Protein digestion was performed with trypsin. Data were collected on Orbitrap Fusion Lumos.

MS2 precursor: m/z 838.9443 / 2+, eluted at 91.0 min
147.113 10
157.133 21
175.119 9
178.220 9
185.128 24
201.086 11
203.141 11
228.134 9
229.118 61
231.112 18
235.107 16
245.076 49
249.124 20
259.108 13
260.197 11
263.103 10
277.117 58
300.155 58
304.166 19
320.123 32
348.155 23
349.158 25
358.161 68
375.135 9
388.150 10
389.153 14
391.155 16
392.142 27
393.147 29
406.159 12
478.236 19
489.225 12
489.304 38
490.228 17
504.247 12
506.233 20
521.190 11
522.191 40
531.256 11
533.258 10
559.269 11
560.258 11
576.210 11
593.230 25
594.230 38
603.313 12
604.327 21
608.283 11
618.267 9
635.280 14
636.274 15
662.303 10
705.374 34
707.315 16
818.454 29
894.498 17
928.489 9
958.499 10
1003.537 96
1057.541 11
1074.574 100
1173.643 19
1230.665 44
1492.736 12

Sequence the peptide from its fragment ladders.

The precursor at m/z 838.9443 with charge 2+ has a neutral mass of 1675.874 Da.

y series, C-terminal residue first, counted from water plus a proton (19.018):
y1 147.113: +128.095 = K
y2 260.197: +113.084 = L/I
y4 489.304: +229.107 = a gap consistent with Q + T
y5 604.327: +115.023 = D
y6 705.374: +101.047 = T
y7 818.454: +113.080 = L/I
y9 1003.537: +185.083 = a gap consistent with A + N, or G + Q
y10 1074.574: +71.037 = A
y11 1173.643: +99.069 = V
y12 1230.665: +57.022 = G
From the last y ion to the intact peptide (MH+): 446.22 = a gap (residues unknown)

b-ion series, N-terminus onward, starting at 1.007 (a proton):
b2 185.128: +184.121 = a gap consistent with A + L/I
b3 300.155: +115.027 = D
b5 504.247: +204.092 = a gap consistent with F + G
b6 603.313: +99.066 = V

Across the two ladders, b 300.155 to the complement of y 1230.665: 147.07 = F

What the steps support is <184.121>DFGVA<185.083>LTD<229.107>LK; they leave the rest open. I and L are not distinguished.

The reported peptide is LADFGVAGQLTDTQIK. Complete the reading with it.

184.121 Da is LA, whose residues add up to 184.121.
185.083 Da is GQ, whose residues add up to 185.080.
229.107 Da is TQ, whose residues add up to 229.106.
The peptide's calculated mass is 1675.878 Da.

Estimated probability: 99%
Assigned peaks:
y1: 147.113
a2: 157.133
b2: 185.128
int GVA: 228.134
y2: 260.197
b3: 300.155
int FGV: 304.166
int DFG: 320.123
y4: 489.304
b5: 504.247
b6: 603.313
y5: 604.327
y6: 705.374
y7: 818.454
y9: 1003.537
y10-NH3: 1057.541
y10: 1074.574
y11: 1173.643
y12: 1230.665